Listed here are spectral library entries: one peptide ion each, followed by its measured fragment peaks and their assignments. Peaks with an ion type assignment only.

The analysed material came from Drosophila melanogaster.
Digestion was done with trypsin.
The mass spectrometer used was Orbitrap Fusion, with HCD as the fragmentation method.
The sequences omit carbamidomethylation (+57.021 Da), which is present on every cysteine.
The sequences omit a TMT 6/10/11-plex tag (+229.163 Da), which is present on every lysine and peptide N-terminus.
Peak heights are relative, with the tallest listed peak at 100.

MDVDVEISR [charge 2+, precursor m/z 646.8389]
112.087	9	R-NH3 immonium
158.092	15	y1-NH3
175.118	52	y1
230.169	100	tag ion
245.124	17	y2-NH3
333.215	8	a1
344.144	7	int. DVE
375.234	8	y3
476.237	19	b2
504.277	6	y4
575.305	6	b3
603.346	35	y5
690.331	51	b4
789.400	11	b5
799.435	8	y7-H2O
817.442	19	y7
918.442	30	b6
932.469	9	y8
Confidence: almost certain

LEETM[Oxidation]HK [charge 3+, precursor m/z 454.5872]
110.071	94	H immonium
230.170	100	tag ion
257.171	40	y2 2+
315.259	9	a1
343.254	12	b1
376.275	90	y1
433.254	24	parent-CH4SO 3+
444.302	9	a2
472.297	32	b2
513.334	41	y2
573.346	10	a3
596.373	11	y3-CH4SO
601.339	42	b3
674.392	10	a4
684.377	15	b4-H2O
702.387	26	b4
785.424	15	b5-CH4SO
Confidence: almost certain

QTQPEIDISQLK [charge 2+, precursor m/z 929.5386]
227.102	9	int. PE
230.169	100	tag ion
330.234	26	a1
340.187	12	int. PEI
358.229	64	b1
376.275	47	y1
431.280	11	a2
455.213	26	int. PEID
459.276	40	b2
489.361	14	y2
559.339	27	a3
569.324	7	b3-H2O
587.334	55	b3
617.419	17	y3
704.451	35	y4
785.438	7	a5
813.432	24	b5
817.534	24	y5
921.031	7	parent-NH3 2+
921.526	12	parent-NH3 2+ isotope
932.561	16	y6
1041.538	25	b7
1042.548	31	b7 isotope
1045.645	11	y7
1154.624	8	b8
1271.735	20	y9
1352.698	9	b10-NH3
1382.781	10	y10-NH3
1483.808	11	y11-NH3
Confidence: almost certain